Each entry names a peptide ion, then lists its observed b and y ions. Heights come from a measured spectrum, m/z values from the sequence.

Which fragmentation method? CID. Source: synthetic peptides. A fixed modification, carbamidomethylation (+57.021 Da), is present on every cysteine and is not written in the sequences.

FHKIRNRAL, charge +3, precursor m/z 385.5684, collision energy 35
(132.102 1%) [y1];
(180.124 1%) [y3²⁺];
(203.139 1%) [y2];
(237.145 1%) [y4²⁺];
(263.660 1%) [b4²⁺];
(285.135 36%) [b2];
(341.711 5%) [b5²⁺];
(359.240 1%) [y3];
(371.738 14%) [y6²⁺];
(398.732 1%) [b6²⁺];
(413.230 1%) [b3];
(435.785 100%) [y7²⁺];
(473.283 1%) [y4];
(476.783 1%) [b7²⁺];
(504.315 56%) [y8²⁺];
(512.302 4%) [b8²⁺];
(526.314 1%) [b4];
(629.384 1%) [y5];
(682.415 1%) [b5];
(742.468 1%) [y6]

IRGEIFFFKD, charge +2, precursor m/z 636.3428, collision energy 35
(262.140 9%) [y2];
(270.192 1%) [b2];
(327.214 1%) [b3];
(352.176 1%) [y5²⁺];
(358.708 1%) [b6²⁺];
(409.208 9%) [y3];
(432.242 2%) [b7²⁺];
(456.257 6%) [b4];
(473.239 1%) [y7²⁺];
(501.750 1%) [y8²⁺];
(505.777 3%) [b8²⁺];
(556.277 9%) [y4];
(569.341 20%) [b5];
(703.345 5%) [y5];
(716.409 22%) [b6];
(816.429 2%) [y6];
(863.477 65%) [b7];
(945.472 1%) [y7];
(1002.493 4%) [y8];
(1010.546 100%) [b8];
(1138.641 1%) [b9];
(1158.594 1%) [y9]

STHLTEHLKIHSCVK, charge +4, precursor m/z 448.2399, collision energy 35
(147.113 5%) [y1];
(163.577 1%) [b3²⁺];
(189.087 7%) [b2];
(203.610 2%) [y3²⁺];
(246.181 4%) [y2];
(247.126 2%) [y4²⁺];
(248.467 2%) [y6³⁺];
(269.465 1%) [b7³⁺];
(270.642 1%) [b5²⁺];
(291.165 2%) [y7³⁺];
(307.159 2%) [b8³⁺];
(326.146 5%) [b3];
(372.197 5%) [y6²⁺];
(374.546 24%) [y9³⁺];
(387.552 3%) [b10³⁺];
(403.693 12%) [b7²⁺];
(406.212 3%) [y3];
(417.561 6%) [y10³⁺];
(433.239 21%) [b11³⁺];
(436.245 40%) [y7²⁺];
(439.230 72%) [b4];
(460.235 1%) [b8²⁺];
(462.249 1%) [b12³⁺];
(488.938 34%) [y12³⁺];
(492.787 17%) [y8²⁺];
(493.244 20%) [y4];
(515.593 6%) [b13³⁺];
(524.283 4%) [b9²⁺];
(534.624 100%) [y13³⁺];
(540.278 5%) [b5];
(561.316 14%) [y9²⁺];
(568.307 6%) [y14³⁺];
(580.825 2%) [b10²⁺];
(625.837 3%) [y10²⁺];
(630.303 4%) [y5];
(649.354 1%) [b11²⁺];
(669.320 5%) [b6];
(676.361 8%) [y11²⁺];
(692.870 1%) [b12²⁺];
(732.903 4%) [y12²⁺];
(743.387 4%) [y6];
(801.433 1%) [y13²⁺];
(806.379 1%) [b7];
(871.482 1%) [y7];
(919.463 1%) [b8]

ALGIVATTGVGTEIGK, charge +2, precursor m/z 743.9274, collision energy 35
(242.150 9%) [b3];
(317.218 12%) [y3];
(355.234 25%) [b4];
(431.237 2%) [y9²⁺];
(446.261 15%) [y4];
(454.302 29%) [b5];
(517.280 4%) [y11²⁺];
(525.340 31%) [b6];
(547.309 27%) [y5];
(566.814 5%) [y12²⁺];
(604.330 76%) [y6];
(623.356 8%) [y13²⁺];
(626.387 18%) [b7];
(651.867 16%) [y14²⁺];
(703.398 31%) [y7];
(708.409 17%) [y15²⁺];
(727.435 43%) [b8];
(760.420 97%) [y8];
(784.456 11%) [b9];
(861.468 45%) [y9];
(883.525 35%) [b10];
(940.546 18%) [b11];
(962.515 75%) [y10];
(1033.552 100%) [y11];
(1041.594 10%) [b12];
(1132.621 88%) [y12];
(1170.636 11%) [b13];
(1245.705 2%) [y13];
(1283.721 39%) [b14];
(1302.726 6%) [y14];
(1340.742 6%) [b15]

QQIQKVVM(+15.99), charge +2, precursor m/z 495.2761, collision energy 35
(166.053 100%) [y1];
(257.124 9%) [b2];
(265.122 69%) [y2];
(363.219 4%) [b6²⁺];
(364.190 18%) [y3];
(367.217 40%) [y6²⁺];
(370.208 10%) [b3];
(412.753 11%) [b7²⁺];
(431.247 9%) [y7²⁺];
(620.344 69%) [y5];
(626.362 1%) [b5];
(725.430 5%) [b6];
(733.428 40%) [y6];
(824.499 60%) [b7];
(861.486 5%) [y7]